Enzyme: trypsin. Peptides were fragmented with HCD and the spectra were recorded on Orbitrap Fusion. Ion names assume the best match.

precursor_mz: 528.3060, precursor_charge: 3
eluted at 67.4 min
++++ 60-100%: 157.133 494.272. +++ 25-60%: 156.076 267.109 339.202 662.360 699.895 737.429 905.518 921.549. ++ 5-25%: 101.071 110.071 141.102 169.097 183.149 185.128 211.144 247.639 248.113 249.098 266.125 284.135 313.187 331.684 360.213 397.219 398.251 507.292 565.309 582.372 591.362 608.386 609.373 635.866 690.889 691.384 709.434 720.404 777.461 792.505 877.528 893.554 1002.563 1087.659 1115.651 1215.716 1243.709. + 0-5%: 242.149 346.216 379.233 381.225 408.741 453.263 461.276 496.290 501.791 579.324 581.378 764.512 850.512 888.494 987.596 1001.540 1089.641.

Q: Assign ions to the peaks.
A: y(1) (156.076); y(2) (284.135); y(3) (397.219); y(4) (494.272); y(4)++ (247.639); y(5) (565.309); y(6) (662.360); y(6)++ (331.684); y(9) (1001.540); y(10)++ (579.324); y(11)++ (635.866); y(12)++ (699.895); b(2) (185.128); b(3) (313.187); b(5) (582.372); b(7) (792.505); b(8) (921.549); b(8)++ (461.276); b(10) (1089.641); y(2)-H2O (266.125); y(2)-NH3 (267.109); y(12)-H2O++ (690.889); y(12)-NH3++ (691.384); a(2) (157.133); a(7) (764.512); a(8) (893.554); internal PA-CO (141.102); internal PA (169.097); internal PL-CO (183.149); internal PL (211.144); internal IQ (242.149); internal PIQ (339.202); internal PAPI (379.233); internal QLR (398.251); internal RPLE (496.290); internal PAPIQ (507.292); imm Q (101.071); imm H (110.071)

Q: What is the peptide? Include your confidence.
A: AIQLRPLEPAPIQH
Estimated probability: 99%

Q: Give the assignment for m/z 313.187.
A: The ion observed at m/z 313.187 is b(3). It represents the first 3 residues (AIQ), charge 1+.

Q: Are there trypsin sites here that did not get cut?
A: None.